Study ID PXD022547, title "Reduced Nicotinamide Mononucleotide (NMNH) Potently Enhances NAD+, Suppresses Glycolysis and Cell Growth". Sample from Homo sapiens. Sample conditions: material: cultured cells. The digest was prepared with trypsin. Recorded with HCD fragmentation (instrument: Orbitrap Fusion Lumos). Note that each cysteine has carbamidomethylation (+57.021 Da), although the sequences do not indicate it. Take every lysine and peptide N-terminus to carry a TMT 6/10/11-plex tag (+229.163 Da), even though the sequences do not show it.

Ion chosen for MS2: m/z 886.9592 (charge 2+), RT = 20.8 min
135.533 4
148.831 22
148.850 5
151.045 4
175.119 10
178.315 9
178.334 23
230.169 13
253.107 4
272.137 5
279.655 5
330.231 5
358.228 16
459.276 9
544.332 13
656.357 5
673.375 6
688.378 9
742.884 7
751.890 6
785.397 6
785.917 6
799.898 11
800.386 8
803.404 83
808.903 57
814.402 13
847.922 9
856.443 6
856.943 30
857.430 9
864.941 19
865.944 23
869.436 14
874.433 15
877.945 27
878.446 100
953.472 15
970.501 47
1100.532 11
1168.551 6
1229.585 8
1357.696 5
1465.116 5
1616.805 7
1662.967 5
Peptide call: QTTQDAPEEVRNR (99%)
Modified residues: only the fixed ones | Chemical formula: C69[13C]4H122N23[15N]O27 | Monoisotopic mass: 1771.9016 Da | Error: +1.3 ppm | Explained intensity: 60% | Bonds covered: 9 of 12 | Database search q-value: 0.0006 | From protein: Spliceosome-associated protein CWC15 homolog (CWC15, Q9P013) | Location: 45-57 | Residues whose order the peaks leave open: T3-Q4, P7-E8, V10-R11
Fragment assignments: y1 = 175.12, intact tag = 230.17, y2-NH3 = 272.14, a1 = 330.23, b1 = 358.23, b2 = 459.28, y4 = 544.33, y5-NH3 = 656.36, y5 = 673.38, b4 = 688.38, b11(2+) = 742.88, b5-H2O = 785.40, b12(2+) = 799.90, b5 = 803.40, b6-H2O = 856.44, b6-NH3 = 857.43, b6 = 874.43, p-H2O(2+) = 877.95, p-NH3(2+) = 878.45, b7-H2O = 953.47, y8 = 970.50, b8 = 1100.53, b9 = 1229.59